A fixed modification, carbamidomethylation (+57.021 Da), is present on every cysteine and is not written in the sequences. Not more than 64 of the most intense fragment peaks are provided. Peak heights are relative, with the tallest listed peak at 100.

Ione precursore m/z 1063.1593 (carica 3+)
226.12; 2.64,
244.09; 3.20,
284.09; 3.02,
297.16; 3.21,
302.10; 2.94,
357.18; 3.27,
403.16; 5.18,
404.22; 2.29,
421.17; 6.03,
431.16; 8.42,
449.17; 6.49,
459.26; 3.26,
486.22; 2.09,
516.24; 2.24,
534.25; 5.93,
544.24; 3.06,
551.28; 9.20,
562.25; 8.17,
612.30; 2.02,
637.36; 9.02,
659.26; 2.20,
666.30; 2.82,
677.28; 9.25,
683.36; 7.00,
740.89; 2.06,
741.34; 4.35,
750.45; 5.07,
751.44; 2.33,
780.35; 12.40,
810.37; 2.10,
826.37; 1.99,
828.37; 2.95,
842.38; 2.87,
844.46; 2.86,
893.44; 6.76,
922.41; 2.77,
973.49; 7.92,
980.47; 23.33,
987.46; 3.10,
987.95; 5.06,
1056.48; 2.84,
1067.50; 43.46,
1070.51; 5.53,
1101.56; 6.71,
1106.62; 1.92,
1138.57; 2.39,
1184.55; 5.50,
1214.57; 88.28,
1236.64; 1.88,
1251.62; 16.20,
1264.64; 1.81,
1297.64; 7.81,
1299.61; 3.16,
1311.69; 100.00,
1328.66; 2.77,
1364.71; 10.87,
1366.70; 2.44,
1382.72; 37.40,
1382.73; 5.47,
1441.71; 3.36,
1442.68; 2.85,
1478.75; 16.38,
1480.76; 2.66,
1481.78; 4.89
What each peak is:
| m/z | ion |
|---|---|
| 244.09 | int(EN) |
| 284.09 | b3-H2O |
| 302.10 | b3 |
| 357.18 | int(LEN) |
| 404.22 | y3 |
| 421.17 | a4 |
| 431.16 | b4-H2O |
| 449.17 | b4 |
| 516.24 | b9²⁺ |
| 534.25 | y9²⁺ |
| 544.24 | b5-H2O |
| 551.28 | y4 |
| 562.25 | b5 |
| 612.30 | int(PKEQE) |
| 659.26 | b6-H2O |
| 666.30 | y5 |
| 677.28 | b6 |
| 741.34 | int(PKEQEE) |
| 780.35 | y6 |
| 893.44 | y7 |
| 922.41 | b16-NH3²⁺ |
| 980.47 | y8 |
| 987.46 | b17²⁺ |
| 1067.50 | y9 |
| 1070.51 | y18-NH3²⁺ |
| 1214.57 | y10 |
| 1441.71 | y12 |
Call: EGDFIDPKEQEESLENIFSSLNDFQEK
Match probability: 99%
Modified residues: none | Molecular formula: C139H207N33O53 | Error: +1.4 ppm | Share of listed intensity explained: 47% | Neutral mass: 3186.456 Da | Order not fixed by the main ion series: E1-D3, P7-E9, Q10-E15, N16-I17, Q25-K27
Probable second peptide in the scan: NIPQALIDQLEEGGILVAPIQENNEQVIK/3 at m/z 1062.57, with b6 637.36, b7 750.45, y7 844.46, y8 973.49, b10 1106.62, y11 1311.69, b12 1364.71, y12 1382.73, b14 1478.75

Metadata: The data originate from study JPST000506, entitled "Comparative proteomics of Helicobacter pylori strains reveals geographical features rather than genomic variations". Sample conditions: organism: Helicobacter pylori. Protein digestion was performed with trypsin.